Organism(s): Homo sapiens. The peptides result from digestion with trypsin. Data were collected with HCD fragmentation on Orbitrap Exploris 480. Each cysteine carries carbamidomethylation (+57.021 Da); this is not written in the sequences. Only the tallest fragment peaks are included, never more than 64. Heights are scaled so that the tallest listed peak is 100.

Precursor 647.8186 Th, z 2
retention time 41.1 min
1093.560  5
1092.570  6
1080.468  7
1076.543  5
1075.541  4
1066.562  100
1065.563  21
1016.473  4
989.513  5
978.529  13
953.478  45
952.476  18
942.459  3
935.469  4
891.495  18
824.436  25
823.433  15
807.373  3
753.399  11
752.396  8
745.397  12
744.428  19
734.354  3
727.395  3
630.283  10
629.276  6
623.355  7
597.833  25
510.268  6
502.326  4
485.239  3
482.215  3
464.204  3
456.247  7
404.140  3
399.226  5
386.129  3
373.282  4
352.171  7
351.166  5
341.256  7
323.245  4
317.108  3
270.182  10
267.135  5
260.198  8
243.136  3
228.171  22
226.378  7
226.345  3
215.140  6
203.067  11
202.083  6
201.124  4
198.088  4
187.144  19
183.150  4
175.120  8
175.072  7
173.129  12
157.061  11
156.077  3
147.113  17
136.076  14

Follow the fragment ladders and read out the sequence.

The neutral mass calculated from the precursor m/z 647.8186 and charge 2+ is 1293.623 Da.

y-ion ladder, read starting at the C-terminus, from H2O plus a proton (19.018):
y1 147.113: +128.095 = K
y2 260.198: +113.085 = L/I
y3 373.282: +113.084 = L/I
y4 502.326: +129.044 = E
y6 744.428: +242.102 = a gap (could be N + Q, in either order)
y7 891.495: +147.067 = F
y8 978.529: +87.034 = S
y9 1092.570: +114.041 = N
Gap between the last y ion and the whole peptide (MH+): 202.06 = a gap (could be A + M, or D + S, in either order)

The b ions, taken from the N-terminus, build up from a proton (1.007):
b2 203.067: +202.060 = a gap (could be A + M, or D + S, in either order)
b3 317.108: +114.041 = N
b4 404.140: +87.032 = S

Result: [gap 202.060]NSF[gap 242.102]ELLK, incomplete where a mass is shown. Mass does not tell L from I, so L stands for either.

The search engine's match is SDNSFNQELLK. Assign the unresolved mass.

SD weighs 202.059, for the gap of 202.060.
NQ weighs 242.102, for the gap of 242.102.
The peptide's calculated mass is 1293.620 Da.

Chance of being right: 99%
Assigned peaks:
mz,ion
147.113,y(1) +K
260.198,y(2) +L
373.282,y(3) +L
502.326,y(4) +E
744.428,y(6) +NQ
891.495,y(7) +F
978.529,y(8) +S
1092.570,y(9) +N
203.067,b(2) +SD
317.108,b(3) +N
404.140,b(4) +S
727.395,y(6)-NH3
1075.541,y(9)-NH3
386.129,b(4)-H2O
175.072,a(2)
1076.543,y(9)-NH3 M+1
Looks chimeric with: VKLEAEIATYR (2+, m/z 646.86): y(1) 175.120, b(2) 228.171, b(3) 341.256, y(4) 510.268, y(5) 623.355, y(6) 752.396, y(7) 823.433, y(8) 952.476, y(9) 1065.563